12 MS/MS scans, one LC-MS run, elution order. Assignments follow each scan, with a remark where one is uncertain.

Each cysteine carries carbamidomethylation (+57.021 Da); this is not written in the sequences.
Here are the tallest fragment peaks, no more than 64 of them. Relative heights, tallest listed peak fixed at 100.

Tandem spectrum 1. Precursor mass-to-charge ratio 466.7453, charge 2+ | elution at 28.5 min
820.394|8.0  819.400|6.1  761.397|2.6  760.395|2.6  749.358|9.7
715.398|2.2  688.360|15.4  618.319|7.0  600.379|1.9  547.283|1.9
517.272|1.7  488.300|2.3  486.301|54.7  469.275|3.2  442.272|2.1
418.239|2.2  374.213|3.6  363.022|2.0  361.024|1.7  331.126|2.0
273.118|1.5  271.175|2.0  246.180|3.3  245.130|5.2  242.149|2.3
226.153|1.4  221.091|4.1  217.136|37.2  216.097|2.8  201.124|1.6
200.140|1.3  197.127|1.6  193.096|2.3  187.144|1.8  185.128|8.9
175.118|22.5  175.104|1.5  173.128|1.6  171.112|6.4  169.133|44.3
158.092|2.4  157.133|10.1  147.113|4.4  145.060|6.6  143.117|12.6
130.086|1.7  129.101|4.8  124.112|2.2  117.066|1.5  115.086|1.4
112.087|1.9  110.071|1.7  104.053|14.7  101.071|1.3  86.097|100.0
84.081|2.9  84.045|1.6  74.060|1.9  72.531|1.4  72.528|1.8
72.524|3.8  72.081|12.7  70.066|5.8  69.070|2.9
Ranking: no peptide assigned
Neutral mass: 931.476 Da

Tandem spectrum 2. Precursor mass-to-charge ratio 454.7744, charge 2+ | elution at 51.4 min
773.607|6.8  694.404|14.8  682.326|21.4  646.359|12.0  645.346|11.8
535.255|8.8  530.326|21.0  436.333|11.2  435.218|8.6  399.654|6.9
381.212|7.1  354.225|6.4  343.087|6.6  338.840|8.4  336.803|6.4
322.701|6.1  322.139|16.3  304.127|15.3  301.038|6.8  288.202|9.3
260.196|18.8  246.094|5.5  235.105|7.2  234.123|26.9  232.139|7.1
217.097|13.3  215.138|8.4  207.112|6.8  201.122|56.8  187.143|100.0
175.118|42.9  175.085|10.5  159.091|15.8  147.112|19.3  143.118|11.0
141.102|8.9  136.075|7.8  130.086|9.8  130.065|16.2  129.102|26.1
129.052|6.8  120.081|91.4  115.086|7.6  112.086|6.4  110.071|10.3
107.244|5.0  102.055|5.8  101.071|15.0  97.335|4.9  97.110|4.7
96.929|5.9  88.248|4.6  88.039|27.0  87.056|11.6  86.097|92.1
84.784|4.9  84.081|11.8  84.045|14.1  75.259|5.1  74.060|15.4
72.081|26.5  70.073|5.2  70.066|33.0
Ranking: not identified
Neutral mass: 907.534 Da

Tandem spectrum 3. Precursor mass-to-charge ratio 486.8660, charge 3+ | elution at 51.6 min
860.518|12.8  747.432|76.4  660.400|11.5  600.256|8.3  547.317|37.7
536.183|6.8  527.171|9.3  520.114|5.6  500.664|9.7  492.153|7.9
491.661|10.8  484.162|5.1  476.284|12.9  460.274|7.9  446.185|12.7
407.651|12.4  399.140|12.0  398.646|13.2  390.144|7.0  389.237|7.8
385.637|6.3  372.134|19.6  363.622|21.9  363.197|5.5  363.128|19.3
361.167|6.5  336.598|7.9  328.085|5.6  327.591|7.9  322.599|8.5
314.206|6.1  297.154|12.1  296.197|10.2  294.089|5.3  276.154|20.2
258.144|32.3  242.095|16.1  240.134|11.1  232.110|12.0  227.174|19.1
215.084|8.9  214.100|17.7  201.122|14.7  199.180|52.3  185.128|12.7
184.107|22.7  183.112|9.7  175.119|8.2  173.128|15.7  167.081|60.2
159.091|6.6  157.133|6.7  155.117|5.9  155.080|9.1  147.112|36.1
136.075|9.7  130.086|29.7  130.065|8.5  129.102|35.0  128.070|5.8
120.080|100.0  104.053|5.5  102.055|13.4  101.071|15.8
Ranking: unidentified
Neutral mass: 1457.576 Da

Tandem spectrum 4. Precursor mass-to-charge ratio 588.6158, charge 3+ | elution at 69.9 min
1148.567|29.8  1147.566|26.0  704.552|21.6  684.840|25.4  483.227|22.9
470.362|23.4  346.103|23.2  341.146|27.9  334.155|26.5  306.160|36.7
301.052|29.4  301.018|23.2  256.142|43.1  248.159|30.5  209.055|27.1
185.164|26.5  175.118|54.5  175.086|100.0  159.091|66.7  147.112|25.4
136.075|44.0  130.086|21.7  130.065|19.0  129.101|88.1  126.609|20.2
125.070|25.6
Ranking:
1. FWPWSLSATSTHDTK, 0.85
Intensity explained: 41% | Neutral mass: 1762.826 Da
Fragment annotation:
m/z 129.101: y1-H2O
m/z 130.086: y1-NH3
m/z 147.112: y1
m/z 159.091: immonium W
m/z 248.159: y2
m/z 306.160: a2
m/z 334.155: b2
m/z 483.227: y4-NH3
m/z 1147.566: y11
m/z 1148.567: y11 isotope

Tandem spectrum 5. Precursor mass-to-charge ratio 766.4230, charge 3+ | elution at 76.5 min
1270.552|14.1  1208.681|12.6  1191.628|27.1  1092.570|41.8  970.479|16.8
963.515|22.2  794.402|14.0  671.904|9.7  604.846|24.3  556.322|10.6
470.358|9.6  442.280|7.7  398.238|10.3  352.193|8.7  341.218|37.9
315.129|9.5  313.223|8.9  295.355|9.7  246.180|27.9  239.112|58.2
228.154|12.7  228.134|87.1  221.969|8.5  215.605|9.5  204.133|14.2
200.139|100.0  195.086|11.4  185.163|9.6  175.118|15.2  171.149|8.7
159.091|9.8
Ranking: no confident match
Neutral mass: 2296.247 Da

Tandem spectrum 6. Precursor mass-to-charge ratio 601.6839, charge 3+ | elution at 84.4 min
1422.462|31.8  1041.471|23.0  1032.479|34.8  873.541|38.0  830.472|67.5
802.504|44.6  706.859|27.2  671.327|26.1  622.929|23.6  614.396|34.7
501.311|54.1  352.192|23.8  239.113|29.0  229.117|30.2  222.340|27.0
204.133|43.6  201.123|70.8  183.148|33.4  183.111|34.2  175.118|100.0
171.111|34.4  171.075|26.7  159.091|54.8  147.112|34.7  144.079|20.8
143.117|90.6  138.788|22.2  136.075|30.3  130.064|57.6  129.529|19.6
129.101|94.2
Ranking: none found
Neutral mass: 1802.030 Da

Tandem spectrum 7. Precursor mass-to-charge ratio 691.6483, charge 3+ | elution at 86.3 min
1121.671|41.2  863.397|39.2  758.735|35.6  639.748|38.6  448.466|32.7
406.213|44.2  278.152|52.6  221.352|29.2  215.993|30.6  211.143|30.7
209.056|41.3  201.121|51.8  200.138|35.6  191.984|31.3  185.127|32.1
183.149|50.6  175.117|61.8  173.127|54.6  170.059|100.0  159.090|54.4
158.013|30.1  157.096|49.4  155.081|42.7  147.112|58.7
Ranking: not identified
Neutral mass: 2071.923 Da

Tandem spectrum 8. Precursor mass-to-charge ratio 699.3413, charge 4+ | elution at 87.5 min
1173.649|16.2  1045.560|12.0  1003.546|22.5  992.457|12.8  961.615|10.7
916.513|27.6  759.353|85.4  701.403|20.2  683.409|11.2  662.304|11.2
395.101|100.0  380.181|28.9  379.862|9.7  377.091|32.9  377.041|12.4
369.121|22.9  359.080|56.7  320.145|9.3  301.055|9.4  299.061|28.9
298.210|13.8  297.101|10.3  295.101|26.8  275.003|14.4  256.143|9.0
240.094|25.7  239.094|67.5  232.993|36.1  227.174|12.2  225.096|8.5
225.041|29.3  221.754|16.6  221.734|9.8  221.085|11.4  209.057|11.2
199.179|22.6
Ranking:
1. IHHSILPNETNSNFGFNLPWWDR, 0.60
Neutral mass: 2793.336 Da
Fragment annotation:
m/z 380.181: y5++
m/z 662.304: y4
m/z 683.409: b6-H2O
m/z 701.403: b6
m/z 759.353: y5

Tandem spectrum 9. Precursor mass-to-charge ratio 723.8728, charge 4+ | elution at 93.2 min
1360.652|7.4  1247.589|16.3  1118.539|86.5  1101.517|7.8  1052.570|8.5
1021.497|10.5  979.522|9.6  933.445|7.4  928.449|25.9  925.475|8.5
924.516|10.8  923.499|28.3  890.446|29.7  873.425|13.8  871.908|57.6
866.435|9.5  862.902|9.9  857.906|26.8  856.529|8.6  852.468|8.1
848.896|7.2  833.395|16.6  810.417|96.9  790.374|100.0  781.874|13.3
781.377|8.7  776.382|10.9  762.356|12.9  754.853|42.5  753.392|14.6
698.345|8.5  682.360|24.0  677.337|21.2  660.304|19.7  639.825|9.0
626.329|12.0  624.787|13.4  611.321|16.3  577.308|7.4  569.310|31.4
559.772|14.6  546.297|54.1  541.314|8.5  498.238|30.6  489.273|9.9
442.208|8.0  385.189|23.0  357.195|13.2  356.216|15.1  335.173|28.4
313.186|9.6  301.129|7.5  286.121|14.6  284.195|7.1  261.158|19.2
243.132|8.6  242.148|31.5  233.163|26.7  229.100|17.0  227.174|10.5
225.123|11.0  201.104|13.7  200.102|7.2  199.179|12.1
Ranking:
1. FLTTAPRPEHQDDAYLLLGAALYGMK via the M+1 peak, 0.90
Intensity explained: 47% | Neutral mass: 2891.462 Da (M+1 peak)
Fragment annotation:
m/z 199.179: int. LL-CO
m/z 200.102: int. GAA
m/z 227.174: int. LL
m/z 233.163: a2
m/z 261.158: b2
m/z 284.195: int. LLG
m/z 313.186: int. LGAA
m/z 335.173: y3
m/z 498.238: y4
m/z 611.321: y5
m/z 639.825: b11++
m/z 682.360: y6
m/z 753.392: y7
m/z 754.853: b13++
m/z 781.377: b14-H2O++
m/z 781.874: b14-NH3++
m/z 790.374: b14++
m/z 810.417: y8
m/z 862.902: b15-H2O++
m/z 871.908: b15++
m/z 923.499: y9
m/z 928.449: b16++
Likely also present: LQPGMVLAIEPMVNMGGSAVR (3+, m/z 724.04): b2 242.148, y5 489.273, y6 546.297, b6 626.329, y7 677.337, y9 890.446, y11 1118.539, y12 1247.589

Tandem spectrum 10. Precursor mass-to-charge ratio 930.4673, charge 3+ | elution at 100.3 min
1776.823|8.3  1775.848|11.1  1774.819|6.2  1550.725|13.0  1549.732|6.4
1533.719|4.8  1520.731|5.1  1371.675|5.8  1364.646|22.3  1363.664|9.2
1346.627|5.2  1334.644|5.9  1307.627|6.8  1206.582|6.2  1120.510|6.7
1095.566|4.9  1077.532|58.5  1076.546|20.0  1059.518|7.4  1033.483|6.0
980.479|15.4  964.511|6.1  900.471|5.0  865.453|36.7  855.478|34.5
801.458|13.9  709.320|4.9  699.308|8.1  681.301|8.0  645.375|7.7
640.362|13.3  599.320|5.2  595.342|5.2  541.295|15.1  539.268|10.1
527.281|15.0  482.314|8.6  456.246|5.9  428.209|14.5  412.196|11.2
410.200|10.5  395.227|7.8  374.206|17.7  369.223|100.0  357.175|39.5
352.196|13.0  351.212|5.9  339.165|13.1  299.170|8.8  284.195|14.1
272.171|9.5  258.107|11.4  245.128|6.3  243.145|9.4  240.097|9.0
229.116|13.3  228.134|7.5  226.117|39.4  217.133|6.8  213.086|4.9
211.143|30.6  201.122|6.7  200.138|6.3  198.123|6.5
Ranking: no reliable match
Neutral mass: 2788.380 Da

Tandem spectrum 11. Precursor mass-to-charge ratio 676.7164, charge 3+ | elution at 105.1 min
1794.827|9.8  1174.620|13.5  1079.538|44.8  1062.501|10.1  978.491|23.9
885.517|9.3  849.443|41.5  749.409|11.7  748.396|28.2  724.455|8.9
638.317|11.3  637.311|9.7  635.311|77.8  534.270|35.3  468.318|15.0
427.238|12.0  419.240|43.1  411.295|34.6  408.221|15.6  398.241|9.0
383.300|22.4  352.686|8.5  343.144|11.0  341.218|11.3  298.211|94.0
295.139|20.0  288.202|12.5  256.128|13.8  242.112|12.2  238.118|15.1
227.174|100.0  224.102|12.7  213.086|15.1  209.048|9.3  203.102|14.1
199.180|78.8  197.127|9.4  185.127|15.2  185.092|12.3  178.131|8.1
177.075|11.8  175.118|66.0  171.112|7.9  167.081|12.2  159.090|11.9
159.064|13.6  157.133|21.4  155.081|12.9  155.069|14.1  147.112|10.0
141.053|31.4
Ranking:
1. LLAIIGPSALTETLTDMLR, 0.99
Intensity explained: 73% | Neutral mass: 2027.127 Da
Fragment annotation:
m/z 155.081: int. GP
m/z 157.133: int. LA-CO
m/z 167.081: int. PS-H2O
m/z 171.112: int. IG
m/z 175.118: y1
m/z 185.092: int. PS
m/z 185.127: int. LA
m/z 199.180: a2
m/z 224.102: int. GPS-H2O
m/z 227.174: b2
m/z 238.118: int. PSA-H2O
m/z 242.112: int. GPS
m/z 256.128: int. PSA
m/z 288.202: y2
m/z 298.211: b3
m/z 383.300: a4
m/z 411.295: b4
m/z 419.240: y3
m/z 534.270: y4
m/z 635.311: y5
m/z 748.396: y6
m/z 849.443: y7
m/z 978.491: y8
m/z 1062.501: y9-NH3
m/z 1079.538: y9
m/z 1174.620: y10-H2O

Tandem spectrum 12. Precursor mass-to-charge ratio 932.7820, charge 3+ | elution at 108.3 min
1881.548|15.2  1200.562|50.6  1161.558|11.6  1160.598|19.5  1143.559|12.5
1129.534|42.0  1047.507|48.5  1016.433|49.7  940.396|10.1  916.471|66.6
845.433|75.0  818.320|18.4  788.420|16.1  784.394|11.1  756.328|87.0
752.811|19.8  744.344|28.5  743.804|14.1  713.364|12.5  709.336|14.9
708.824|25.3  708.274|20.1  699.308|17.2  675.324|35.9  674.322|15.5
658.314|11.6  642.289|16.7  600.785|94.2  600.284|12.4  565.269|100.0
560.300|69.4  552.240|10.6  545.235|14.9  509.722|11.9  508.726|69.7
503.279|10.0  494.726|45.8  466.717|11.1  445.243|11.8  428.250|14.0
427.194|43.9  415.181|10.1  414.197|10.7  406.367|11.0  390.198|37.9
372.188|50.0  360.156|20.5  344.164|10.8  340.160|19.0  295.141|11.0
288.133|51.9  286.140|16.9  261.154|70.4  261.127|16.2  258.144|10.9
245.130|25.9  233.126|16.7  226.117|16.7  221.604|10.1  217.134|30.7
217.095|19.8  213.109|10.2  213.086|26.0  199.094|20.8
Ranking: unknown
Neutral mass: 2795.324 Da

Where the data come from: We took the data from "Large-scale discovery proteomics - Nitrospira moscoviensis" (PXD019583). The specimen is from Nitrospira moscoviensis. The sample: run type: fraction series; strain: M-1; genome: NZ_CP011801.1; material: cells; medium: NOB mineral salts medium with nitrite; setting: membrane bioreactor, steady state; extract: soluble protein fraction, high pH reversed-phase fractionated; fraction: high pH fraction 8. Proteins were proteolysed with trypsin. MS instrument: Q Exactive.